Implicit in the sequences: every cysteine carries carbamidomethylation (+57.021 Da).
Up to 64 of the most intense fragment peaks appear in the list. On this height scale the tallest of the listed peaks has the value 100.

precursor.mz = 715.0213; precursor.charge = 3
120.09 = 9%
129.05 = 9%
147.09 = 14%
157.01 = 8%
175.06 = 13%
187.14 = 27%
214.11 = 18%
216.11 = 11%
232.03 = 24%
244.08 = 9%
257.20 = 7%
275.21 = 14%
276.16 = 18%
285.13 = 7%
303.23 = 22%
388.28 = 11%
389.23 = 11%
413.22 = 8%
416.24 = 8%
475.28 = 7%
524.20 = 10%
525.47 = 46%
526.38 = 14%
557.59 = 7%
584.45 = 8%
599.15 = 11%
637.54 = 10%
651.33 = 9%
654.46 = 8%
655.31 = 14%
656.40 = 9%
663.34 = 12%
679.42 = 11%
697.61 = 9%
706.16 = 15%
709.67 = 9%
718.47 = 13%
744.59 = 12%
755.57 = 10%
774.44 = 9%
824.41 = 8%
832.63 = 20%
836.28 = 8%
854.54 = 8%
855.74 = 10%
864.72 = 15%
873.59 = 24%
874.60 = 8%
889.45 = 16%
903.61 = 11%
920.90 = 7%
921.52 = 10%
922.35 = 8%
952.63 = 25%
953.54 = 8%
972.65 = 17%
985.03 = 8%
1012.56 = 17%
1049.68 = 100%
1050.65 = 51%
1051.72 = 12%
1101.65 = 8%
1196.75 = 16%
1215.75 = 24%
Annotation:
  276.16 y2
  413.22 y3
  655.31 y5
  952.63 y8
  1049.68 y9
  525.47 y9++
  1196.75 y10
  599.15 y10++
  836.28 y14++
  864.72 y15++
  920.90 y16++
  985.03 y18++
  175.06 b2
  232.03 b3
  303.23 b4
  416.24 b5
  129.05 y1-H2O
  157.01 b2-H2O
  214.11 b3-H2O
  285.13 b4-H2O
  275.21 a4
  388.28 a5
  147.09 y1 or a2
  120.09 immonium F
  953.54 y8 M+1
  1050.65 y9 M+1
Match: SSGALGFAQQM[Oxidation]PPTVELHEK (confidence 0.99)
Modifications: oxidation on M11 | Bond coverage: 11 of 19 | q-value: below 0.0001 | Source protein: ATP-dependent metallopeptidase HflB subfamily protein (TGME49_202630, S8F993) | Position in protein: 934-953 | Observed mass: 2142.042 Da | Residues whose order the peaks leave open: F7-Q10, P13-V15, E16-L17, E19-K20

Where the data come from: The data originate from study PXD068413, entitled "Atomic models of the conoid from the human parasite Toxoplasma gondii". The sample was obtained from Toxoplasma gondii. The digest was prepared with trypsin. Mass spectrometer used: Orbitrap Eclipse. The fragment scans are low resolution (about ±0.5 m/z).